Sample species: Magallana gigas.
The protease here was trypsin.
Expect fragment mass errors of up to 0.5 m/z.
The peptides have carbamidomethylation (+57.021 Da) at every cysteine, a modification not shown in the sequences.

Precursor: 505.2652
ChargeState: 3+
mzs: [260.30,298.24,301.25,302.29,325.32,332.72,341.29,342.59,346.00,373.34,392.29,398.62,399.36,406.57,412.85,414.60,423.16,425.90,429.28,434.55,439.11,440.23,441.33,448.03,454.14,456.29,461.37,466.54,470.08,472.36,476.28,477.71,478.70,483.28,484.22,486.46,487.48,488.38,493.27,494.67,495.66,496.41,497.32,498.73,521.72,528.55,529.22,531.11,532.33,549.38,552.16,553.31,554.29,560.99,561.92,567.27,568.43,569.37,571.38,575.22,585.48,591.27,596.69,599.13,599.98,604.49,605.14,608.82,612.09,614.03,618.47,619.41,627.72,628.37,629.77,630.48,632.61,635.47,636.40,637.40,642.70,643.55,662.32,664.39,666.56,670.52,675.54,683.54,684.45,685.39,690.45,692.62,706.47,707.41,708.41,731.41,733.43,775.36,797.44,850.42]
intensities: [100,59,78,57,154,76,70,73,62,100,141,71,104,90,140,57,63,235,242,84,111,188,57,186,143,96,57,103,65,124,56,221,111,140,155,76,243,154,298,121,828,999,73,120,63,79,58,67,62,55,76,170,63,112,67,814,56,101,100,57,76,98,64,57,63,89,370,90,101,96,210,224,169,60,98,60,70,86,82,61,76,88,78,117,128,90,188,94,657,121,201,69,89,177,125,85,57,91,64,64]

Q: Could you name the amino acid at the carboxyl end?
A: Lysine (K).

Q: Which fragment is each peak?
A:
260.30: y2 +IK
373.34: y3 +I
472.36: y4 +V
619.41: y5 +M[Oxidation]
690.45: y6 +A
850.42: y7 +C
425.90: y7²⁺
483.28: y8²⁺ +D
612.09: y11²⁺ +GSL
549.38: b5
664.39: b6 +D
412.85: b7²⁺ +C
571.38: b10²⁺ +AM[Oxidation]V
627.72: b11²⁺ +I
684.45: b12²⁺ +I

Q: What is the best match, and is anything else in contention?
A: YKGSLDCAM[Oxidation]VIIK
Estimated probability: 0.99

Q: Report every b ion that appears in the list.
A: b5, b6, b7, b10, b11 and b12.

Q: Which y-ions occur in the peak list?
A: y2, y3, y4, y5, y6, y7, y8 and y11.

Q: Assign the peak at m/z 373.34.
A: The peak at m/z 373.34 is y3: the last 3 residues (IIK), charge 1+.

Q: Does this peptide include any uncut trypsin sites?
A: The number of missed sites is 1: after K2.